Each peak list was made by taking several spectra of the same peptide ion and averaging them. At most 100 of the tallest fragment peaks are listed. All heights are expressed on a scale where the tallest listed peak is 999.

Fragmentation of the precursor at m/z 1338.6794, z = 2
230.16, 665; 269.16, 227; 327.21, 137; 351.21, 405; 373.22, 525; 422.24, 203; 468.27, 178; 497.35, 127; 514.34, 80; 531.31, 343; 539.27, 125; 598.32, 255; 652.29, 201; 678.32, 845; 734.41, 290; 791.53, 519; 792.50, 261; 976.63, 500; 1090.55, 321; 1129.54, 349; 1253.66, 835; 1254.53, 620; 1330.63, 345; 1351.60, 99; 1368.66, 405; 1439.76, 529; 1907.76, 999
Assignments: 230.16 b2, 373.22 y3, 514.34 y5-NH3, 531.31 y5, 598.32 b6, 652.29 b7-NH3, 678.32 y6, 791.53 y7, 792.50 y7 M+1, 1090.55 y10, 1253.66 y11, 1254.53 y11 M+1, 1330.63 p-NH3²⁺, 1351.60 y12-NH3, 1368.66 y12, 1439.76 y13
Interpretation: TQTAPVATPQELADYDAIIFGTPTR, 90%
Bonds covered: 10 of 24 | Protein: NAD(P)H dehydrogenase (quinone) (wrbA, P0A8G6)

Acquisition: The material is from Escherichia coli. Fragmented by HCD. Fragments were measured at unit resolution, so match them within 0.5 m/z.